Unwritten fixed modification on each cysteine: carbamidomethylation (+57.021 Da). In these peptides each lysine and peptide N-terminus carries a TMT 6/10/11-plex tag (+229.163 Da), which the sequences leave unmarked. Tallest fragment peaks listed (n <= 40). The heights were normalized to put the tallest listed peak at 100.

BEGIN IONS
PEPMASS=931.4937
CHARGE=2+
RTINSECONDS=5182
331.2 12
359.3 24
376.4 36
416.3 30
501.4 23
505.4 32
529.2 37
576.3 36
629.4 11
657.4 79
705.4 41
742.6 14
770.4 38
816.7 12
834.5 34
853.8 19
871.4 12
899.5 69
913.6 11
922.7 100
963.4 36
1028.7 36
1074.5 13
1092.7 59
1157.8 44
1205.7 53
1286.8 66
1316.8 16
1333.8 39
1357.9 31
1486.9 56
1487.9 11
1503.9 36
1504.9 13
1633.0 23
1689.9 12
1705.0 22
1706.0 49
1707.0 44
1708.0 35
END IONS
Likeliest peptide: EGLQLEEEEAEK
Confidence in the match: 99%
Mods: only the fixed ones; Molecular formula: C74[13C]8H134N16[15N]2O30; Calculated monoisotopic mass: 1860.9722 Da; Explained intensity: 83%
Peaks accounted for: 922.7: prec-H2O^2 | 657.4: b4 | 899.5: b6 | 1286.8: b9 | 1092.7: y7 | 1486.9: b11 | 1205.7: y8 | 1157.8: b8 | 705.4: y4 | 1333.8: y9 | 770.4: b5 | 529.2: b3 | 1503.9: y11 | 576.3: y3 | 1028.7: b7 | 963.4: y6 | 376.4: y1 | 834.5: y5 | 505.4: y2 | 1357.9: b10 | 416.3: b2 | 359.3: b1 | 501.4: a3 | 1316.8: y9-NH3 | 742.6: a5 | 1504.9: y11 13C | 1074.5: y7-H2O | 331.2: a1 | 816.7: y5-H2O | 1487.9: b11 13C | 629.4: a4

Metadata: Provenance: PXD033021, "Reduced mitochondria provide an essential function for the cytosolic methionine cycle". This one is from Paratrimastix pyriformis. Experimental condition: material: cells; tmt channels: differential centrifugation subcellular fractions (LOPIT). The proteins underwent trypsin digestion. Acquisition details: instrument Orbitrap Fusion, fragmentation CID. Fragment m/z values are accurate only to about 0.5.